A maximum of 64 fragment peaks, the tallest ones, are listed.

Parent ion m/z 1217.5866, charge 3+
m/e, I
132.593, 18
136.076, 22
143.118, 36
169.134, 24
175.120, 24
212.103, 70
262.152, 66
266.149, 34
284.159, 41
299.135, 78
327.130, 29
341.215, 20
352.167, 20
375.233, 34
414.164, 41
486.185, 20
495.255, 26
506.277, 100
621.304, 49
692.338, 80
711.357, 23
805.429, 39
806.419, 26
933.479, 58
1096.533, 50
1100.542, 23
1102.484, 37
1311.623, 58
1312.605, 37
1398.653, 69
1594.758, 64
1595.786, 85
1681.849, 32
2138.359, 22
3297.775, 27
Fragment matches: 175.120: y1 +R; 262.152: y2 +S; 375.233: y3 +I; 506.277: y4 +M; 621.304: y5 +D; 692.338: y6 +A; 805.429: y7 +L; 933.479: y8 +Q; 1096.533: y9 +Y; 1311.623: y11 +SQ; 1398.653: y12 +S; 1594.758: y14 +PV; 1681.849: y15 +S; 341.215: b4; 1102.484: b11; 711.357: b8-H2O; 1312.605: b13-H2O; 143.118: a2; 212.103: internal PN; 266.149: internal SPV-H2O; 284.159: internal SPV; 299.135: internal PNS; 327.130: internal DPN; 495.255: internal PNSPV; 136.076: immonium Y
Best hit: GLGITDATDEEIDSILDPNSPVSSQYQLADMISR (very likely)
PTMs: none
Elemental formula: C154H248N40O60S
Precursor mass error: +2.0 ppm
Explained intensity: 79%
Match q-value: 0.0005
Neutral mass: 3649.738 Da

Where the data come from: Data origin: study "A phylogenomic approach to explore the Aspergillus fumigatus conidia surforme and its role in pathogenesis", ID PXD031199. The protein sample was treated with trypsin for digestion. Mass spectrometer used: Q Exactive HF.